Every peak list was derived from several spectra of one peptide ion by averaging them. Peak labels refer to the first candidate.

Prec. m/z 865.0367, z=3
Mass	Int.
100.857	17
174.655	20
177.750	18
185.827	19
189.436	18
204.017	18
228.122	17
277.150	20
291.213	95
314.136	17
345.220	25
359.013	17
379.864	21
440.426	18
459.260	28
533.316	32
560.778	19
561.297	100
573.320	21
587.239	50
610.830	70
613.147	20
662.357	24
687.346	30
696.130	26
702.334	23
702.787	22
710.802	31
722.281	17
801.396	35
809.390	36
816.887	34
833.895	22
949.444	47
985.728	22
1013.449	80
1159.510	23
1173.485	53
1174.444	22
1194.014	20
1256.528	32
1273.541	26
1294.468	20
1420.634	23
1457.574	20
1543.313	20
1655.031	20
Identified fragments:
291.21,y1
345.22,b2
459.26,b3
533.32,y3
573.32,b4
587.24,y8++
662.36,y4
687.35,b5
801.40,b6
809.39,y5
949.44,y7-CH4SO
1013.45,y7
1159.51,b9
1173.49,y8
1174.44,y18++
1256.53,b10-NH3
1273.54,b10
1420.63,b11
Hits:
  (+144.10)-TVNNNNNDENFC(+57.02)GM(+15.99)M(+15.99)ENQK(+144.10) (near certain)
Modified residues: an iTRAQ 4-plex tag on the N-terminus, carbamidomethylation on C12, oxidation on M14, oxidation on M15 and an iTRAQ 4-plex tag on K19 | Calculated monoisotopic mass: 2592.0883 Da | Bonds covered: 14 of 18 | Order taken from the database: N7-E9, G13-M14, N17-Q18

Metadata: This one is from Plasmodium falciparum. Fragmentation used: HCD.